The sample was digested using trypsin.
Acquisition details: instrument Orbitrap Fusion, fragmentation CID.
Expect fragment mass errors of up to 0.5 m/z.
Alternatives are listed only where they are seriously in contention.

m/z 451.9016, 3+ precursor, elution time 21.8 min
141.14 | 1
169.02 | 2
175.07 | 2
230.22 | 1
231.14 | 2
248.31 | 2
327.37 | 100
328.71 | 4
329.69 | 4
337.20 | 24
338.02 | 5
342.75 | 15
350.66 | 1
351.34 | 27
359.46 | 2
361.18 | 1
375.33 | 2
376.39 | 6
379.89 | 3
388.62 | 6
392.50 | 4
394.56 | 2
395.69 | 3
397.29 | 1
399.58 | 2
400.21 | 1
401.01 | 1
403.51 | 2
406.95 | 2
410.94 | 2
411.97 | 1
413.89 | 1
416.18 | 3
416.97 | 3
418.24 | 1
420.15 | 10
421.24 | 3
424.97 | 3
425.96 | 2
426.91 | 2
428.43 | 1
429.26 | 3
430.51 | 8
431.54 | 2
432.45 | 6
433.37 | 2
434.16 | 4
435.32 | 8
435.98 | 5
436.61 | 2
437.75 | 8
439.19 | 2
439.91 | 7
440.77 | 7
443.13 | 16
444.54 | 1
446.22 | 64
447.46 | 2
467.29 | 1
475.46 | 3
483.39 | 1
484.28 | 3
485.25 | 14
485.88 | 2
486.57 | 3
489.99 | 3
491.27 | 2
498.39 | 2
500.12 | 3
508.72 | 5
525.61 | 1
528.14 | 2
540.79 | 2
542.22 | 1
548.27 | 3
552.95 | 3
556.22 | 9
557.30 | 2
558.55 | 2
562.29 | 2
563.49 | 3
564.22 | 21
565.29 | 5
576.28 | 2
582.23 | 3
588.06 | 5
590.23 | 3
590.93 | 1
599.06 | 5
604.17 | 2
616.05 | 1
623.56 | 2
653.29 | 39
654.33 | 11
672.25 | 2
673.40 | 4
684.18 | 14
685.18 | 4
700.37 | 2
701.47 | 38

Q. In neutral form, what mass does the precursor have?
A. 1352.683 Da; that is (m/z − 1.00728) times 3.

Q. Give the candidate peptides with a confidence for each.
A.
1. [+229.1629]-YGNHPAFYR (near certain, 99%)

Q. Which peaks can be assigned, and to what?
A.
y5++ 327.37
b4++ 351.34
y6++ 395.69
precursor-H2O+++ 446.22
y3 485.25
b7++ 508.72
y4 556.22
y4 isotope 557.30
b3 564.22
b3 isotope 565.29
b8++ 590.23
y5 653.29
y5 isotope 654.33
b4 701.47

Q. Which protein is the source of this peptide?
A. Glycoprotein endo-alpha-1,2-mannosidase (MANEA, Q5SRI9), residues 245 to 253.